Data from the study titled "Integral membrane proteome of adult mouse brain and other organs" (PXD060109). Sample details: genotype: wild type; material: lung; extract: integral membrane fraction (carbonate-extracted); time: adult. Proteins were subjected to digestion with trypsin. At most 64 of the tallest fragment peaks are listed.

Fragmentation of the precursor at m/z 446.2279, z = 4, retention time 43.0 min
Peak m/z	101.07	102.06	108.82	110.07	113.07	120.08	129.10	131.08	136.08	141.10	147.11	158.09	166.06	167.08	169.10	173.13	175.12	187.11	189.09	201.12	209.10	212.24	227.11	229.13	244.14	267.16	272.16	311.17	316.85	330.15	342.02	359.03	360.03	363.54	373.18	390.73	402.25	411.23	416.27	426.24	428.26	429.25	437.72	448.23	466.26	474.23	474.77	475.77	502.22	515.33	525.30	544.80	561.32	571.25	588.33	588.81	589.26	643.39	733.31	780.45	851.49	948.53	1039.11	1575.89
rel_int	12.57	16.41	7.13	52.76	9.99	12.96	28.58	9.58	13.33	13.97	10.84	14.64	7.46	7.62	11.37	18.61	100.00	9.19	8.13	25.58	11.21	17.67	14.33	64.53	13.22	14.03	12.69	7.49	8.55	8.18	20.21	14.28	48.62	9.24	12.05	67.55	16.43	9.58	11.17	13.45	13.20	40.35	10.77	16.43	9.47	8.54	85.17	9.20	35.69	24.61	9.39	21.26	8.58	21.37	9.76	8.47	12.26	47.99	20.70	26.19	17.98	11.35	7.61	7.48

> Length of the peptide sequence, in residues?
It contains 16 residues.

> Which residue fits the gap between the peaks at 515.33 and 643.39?
Observed 128.06, residue mass 128.06, matched to glutamine (Q).

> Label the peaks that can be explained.
175.12,y1
402.25,y3
515.33,y4
643.39,y5
780.45,y6
390.73,y6^2
851.49,y7
426.24,y7^2
948.53,y8
474.77,y8^2
316.85,y8^3
525.30,y9^2
244.14,b2
373.18,b3
502.22,b4
589.26,b5
733.31,b7
158.09,y1-NH3
466.26,y8-NH3^2
544.80,y10-H2O^2
588.81,y11-NH3^2
227.11,b2-NH3
571.25,b5-H2O
474.23,a4
141.10,int. PA-CO
169.10,int. PA
209.10,int. AH
101.07,imm(Q)
102.06,imm(E)
110.07,imm(H)

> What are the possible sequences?
SREESSGTPAHQLNLR
Match confidence: 99%
Not ruled out: nothing close

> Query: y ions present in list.
y1, y3, y4, y5, y6, y7, y8 and y9.